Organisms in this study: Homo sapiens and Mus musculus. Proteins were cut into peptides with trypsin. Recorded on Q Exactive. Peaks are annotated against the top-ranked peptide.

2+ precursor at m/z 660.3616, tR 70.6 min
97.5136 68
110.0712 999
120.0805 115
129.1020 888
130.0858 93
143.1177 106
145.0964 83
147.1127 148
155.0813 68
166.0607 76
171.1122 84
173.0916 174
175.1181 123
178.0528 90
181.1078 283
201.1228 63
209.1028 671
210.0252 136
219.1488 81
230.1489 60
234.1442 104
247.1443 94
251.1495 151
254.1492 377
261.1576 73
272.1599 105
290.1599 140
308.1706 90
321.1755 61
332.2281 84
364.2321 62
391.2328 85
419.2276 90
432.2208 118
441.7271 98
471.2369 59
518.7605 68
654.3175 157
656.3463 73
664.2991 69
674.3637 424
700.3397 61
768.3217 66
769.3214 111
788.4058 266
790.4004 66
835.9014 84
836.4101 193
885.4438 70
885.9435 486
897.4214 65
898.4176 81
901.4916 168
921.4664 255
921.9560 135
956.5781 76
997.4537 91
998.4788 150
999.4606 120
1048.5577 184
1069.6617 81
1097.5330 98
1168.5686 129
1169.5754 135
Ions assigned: y1 = 147.1127; y3 = 332.2281; y7 = 674.3637; y8 = 788.4058; y9 = 901.4916; y10 = 1048.5577; b2 = 173.0916; b3 = 272.1599; b4 = 419.2276; y1-H2O = 129.1020; y1-NH3 = 130.0858; b2-H2O = 155.0813; b3-H2O = 254.1492; a2 = 145.0964; a4 = 391.2328; internal PAACK = 471.2369; immonium F = 120.0805
Candidates:
1. ATVFLNPAACKGK | very strong, 99%
Precursor mass error: +1.4 ppm
Intensity explained: 34%
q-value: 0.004
Order not shown by the fragments: A1-T2, P7-C10, K11-G12